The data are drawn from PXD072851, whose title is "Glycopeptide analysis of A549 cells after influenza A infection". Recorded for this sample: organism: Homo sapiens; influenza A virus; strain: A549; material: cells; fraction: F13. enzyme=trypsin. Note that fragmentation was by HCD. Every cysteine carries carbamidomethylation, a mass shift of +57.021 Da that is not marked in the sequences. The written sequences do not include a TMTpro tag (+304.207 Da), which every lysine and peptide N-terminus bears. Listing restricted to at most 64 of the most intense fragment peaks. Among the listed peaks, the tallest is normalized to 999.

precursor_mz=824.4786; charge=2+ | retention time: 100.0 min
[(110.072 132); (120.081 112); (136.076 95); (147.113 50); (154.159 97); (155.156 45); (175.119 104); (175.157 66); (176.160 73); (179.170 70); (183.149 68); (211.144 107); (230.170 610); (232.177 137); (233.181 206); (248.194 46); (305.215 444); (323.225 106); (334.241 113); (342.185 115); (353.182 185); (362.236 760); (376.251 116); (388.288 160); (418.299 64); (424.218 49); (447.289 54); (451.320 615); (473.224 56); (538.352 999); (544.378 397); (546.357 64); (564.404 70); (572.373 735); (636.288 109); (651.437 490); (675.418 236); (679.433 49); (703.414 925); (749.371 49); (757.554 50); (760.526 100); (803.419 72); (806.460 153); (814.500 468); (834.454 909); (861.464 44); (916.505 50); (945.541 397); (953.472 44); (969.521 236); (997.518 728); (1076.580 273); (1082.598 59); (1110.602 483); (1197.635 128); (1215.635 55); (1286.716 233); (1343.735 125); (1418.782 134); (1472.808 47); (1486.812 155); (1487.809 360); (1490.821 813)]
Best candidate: GPLMMYISK
Confidence in the match: 99%
Elemental formula: C63[13C]14H128N12[15N]4O18S2
Error: +2.5 ppm
Share of listed intensity explained: 68%
Bond coverage: 7 of 8
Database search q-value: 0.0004
Protein: Elongation factor 2 (EEF2, P13639)
Residues: 392-400
Taxon: Homo sapiens
Stretches of unproven order: P2-L3
Peak identities:
m/z 136.076: imm. Y
m/z 183.149: internal PL-CO
m/z 211.144: internal PL
m/z 305.215: tag ion
m/z 334.241: a1
m/z 342.185: internal PLM
m/z 362.236: b1
m/z 451.320: y1
m/z 473.224: internal PLMM
m/z 538.352: y2
m/z 544.378: a3
m/z 572.373: b3
m/z 636.288: internal PLMMY
m/z 651.437: y3
m/z 675.418: a4
m/z 703.414: b4
m/z 749.371: internal PLMMYI
m/z 806.460: a5
m/z 814.500: y4
m/z 834.454: b5
m/z 945.541: y5
m/z 969.521: a6
m/z 997.518: b6
m/z 1076.580: y6
m/z 1110.602: b7
m/z 1197.635: b8
m/z 1286.716: y8